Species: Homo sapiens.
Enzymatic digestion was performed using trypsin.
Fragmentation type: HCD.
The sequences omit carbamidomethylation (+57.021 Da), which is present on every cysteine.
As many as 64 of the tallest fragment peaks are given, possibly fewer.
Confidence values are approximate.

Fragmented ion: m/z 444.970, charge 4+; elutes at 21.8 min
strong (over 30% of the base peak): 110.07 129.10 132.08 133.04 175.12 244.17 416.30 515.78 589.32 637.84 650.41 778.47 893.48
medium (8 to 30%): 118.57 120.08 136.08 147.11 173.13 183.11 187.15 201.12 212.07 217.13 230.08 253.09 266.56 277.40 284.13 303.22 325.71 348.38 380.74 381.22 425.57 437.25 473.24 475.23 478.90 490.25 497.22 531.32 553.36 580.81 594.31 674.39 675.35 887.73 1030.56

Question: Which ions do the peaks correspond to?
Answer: imm(H) at 110.07; imm(F) at 120.08; imm(C(cam)) at 133.04; y1 at 175.12; a2 at 201.12; int. DN at 230.08; int. HD at 253.09; y2 at 303.22; y5^2 at 325.71; y6-NH3^2 at 381.22; y3 at 416.30; y10^3 at 425.57; y8^2 at 515.78; y4 at 553.36; y9-NH3^2 at 580.81; y9^2 at 589.32; y10^2 at 637.84; y5 at 650.41; y6 at 778.47; y8 at 1030.56

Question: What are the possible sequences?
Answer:
1) LDNCPFHDQPHLKR [0.99]